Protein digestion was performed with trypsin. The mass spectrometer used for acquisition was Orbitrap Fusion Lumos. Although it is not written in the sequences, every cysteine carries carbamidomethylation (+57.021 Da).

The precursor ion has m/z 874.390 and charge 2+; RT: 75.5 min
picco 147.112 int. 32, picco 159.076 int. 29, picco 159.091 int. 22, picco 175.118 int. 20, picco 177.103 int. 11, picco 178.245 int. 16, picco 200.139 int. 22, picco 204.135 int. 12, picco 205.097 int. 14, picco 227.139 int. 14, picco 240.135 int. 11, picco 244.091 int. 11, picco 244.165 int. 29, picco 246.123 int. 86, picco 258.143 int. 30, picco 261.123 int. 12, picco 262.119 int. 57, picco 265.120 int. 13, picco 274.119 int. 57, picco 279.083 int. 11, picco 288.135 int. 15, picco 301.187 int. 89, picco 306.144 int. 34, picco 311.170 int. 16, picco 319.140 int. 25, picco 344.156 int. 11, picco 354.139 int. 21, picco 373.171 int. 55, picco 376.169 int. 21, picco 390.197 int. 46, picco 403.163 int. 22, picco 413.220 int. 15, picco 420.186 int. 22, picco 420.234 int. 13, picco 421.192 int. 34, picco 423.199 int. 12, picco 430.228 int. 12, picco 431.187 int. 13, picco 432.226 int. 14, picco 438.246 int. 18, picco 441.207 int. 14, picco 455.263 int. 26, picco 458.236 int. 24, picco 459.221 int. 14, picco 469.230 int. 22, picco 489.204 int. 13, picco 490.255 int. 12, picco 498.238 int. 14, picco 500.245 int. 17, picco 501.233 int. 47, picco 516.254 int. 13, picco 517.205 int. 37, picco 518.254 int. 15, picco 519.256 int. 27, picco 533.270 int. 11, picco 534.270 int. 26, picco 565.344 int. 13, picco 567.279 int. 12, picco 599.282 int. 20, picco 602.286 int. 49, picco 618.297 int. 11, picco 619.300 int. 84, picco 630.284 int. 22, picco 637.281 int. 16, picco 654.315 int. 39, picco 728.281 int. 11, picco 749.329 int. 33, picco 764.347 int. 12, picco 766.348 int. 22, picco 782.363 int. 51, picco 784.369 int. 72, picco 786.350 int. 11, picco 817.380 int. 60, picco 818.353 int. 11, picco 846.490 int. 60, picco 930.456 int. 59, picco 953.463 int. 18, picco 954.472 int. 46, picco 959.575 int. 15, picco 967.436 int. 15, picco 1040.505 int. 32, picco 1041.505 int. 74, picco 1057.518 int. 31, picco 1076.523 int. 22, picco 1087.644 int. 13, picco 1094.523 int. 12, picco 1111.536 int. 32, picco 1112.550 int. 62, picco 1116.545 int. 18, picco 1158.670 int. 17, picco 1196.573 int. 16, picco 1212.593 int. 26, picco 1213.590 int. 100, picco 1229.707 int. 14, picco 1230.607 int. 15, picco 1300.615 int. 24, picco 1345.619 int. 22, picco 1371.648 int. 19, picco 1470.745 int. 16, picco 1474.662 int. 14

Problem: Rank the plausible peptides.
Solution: SWEDNWIYSEHPGK
How sure: 99%

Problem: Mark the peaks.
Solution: y1 (147.112), imm. W (159.091), y2 (204.135), a2 (246.123), b2 (274.119), y3 (301.187), internal SEH (354.139), b3 (403.163), y4-18 (420.234), y4 (438.246), internal YSEH (517.205), y5 (567.279), y6-17 (637.281), y6 (654.315), y7 (817.380), y8 (930.456), y9 (1116.545), y10-18 (1212.593), y10 (1230.607), y11 (1345.619), y12 (1474.662)

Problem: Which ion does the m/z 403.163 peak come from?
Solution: The ion b3 accounts for m/z 403.163: the first 3 residues (SWE), charge 1+.